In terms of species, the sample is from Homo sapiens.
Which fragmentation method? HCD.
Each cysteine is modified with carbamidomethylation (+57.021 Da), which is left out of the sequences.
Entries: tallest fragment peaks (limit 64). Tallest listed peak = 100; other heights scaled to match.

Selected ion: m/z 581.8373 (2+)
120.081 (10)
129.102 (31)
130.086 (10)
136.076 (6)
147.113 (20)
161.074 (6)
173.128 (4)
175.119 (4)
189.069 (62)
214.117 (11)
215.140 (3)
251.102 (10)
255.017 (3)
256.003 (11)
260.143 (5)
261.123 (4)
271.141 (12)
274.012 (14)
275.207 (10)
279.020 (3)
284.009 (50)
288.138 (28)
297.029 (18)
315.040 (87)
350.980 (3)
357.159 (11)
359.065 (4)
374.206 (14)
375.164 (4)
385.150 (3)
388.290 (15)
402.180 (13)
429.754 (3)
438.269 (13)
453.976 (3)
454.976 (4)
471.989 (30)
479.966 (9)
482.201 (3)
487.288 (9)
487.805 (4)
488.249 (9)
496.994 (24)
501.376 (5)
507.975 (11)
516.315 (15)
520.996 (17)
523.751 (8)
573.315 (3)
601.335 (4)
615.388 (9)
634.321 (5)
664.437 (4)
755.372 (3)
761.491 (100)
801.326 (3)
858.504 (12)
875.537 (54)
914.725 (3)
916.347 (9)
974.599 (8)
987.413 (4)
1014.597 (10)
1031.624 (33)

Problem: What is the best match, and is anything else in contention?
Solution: MGVNPYILKK - almost certain

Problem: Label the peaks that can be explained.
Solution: 129.10 -> y1-H2O, 130.09 -> y1-NH3, 136.08 -> Imm-Y, 147.11 -> y1, 161.07 -> a2, 189.07 -> b2, 214.12 -> internal-VN, 260.14 -> a3, 261.12 -> internal-PY, 271.14 -> internal-GVN, 275.21 -> y2, 288.14 -> b3, 374.21 -> internal-PYI, 375.16 -> internal-NPY, 385.15 -> b4-NH3, 388.29 -> y3, 402.18 -> b4, 429.75 -> y7-NH3^2, 438.27 -> y7^2, 482.20 -> b5-NH3, 487.29 -> internal-PYIL, 487.81 -> y8^2, 488.25 -> internal-NPYI, 501.38 -> y4, 516.32 -> y9^2, 573.32 -> precursor-NH3^2, 615.39 -> internal-PYILK, 664.44 -> y5, 761.49 -> y6, 858.50 -> y7-NH3, 875.54 -> y7, 974.60 -> y8, 1014.60 -> y9-NH3, 1031.62 -> y9

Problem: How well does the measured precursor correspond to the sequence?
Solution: With a calculated m/z of 581.8363, the error comes to +1.8 ppm.

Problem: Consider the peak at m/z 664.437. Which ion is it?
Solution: m/z 664.437, ion y5, the last 5 residues (YILKK), charge 1+.

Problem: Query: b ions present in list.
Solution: b2, b3 and b4.